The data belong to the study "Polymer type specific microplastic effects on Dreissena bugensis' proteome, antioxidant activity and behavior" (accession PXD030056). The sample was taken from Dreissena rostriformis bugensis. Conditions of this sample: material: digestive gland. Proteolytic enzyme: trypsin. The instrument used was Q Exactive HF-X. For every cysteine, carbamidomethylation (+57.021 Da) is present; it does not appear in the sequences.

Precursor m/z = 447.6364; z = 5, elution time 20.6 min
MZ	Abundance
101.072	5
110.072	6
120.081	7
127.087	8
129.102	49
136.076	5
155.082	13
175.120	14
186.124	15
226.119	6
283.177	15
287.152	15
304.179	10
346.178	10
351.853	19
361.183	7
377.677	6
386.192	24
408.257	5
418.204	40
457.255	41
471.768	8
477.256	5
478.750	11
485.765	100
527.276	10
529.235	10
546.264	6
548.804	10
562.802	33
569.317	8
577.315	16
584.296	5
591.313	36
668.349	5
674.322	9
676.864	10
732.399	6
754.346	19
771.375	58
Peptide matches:
- FRPIRQDGPGGPTKPGTQ[-17.0265]GER	35%
Measured neutral mass: 2233.146 Da
Annotation:
175.120: y1+
361.183: y3+
478.750: y9++
527.276: y10++
351.853: y10+++
584.296: y12++
304.179: b2+
457.255: b7++
485.765: b8++
562.802: b10++
591.313: b11++
287.152: b2-NH3+
477.256: b8-NH3++
127.087: GP-CO internal
155.082: GP internal
283.177: KPG internal
101.072: Imm-Q
120.081: Imm-F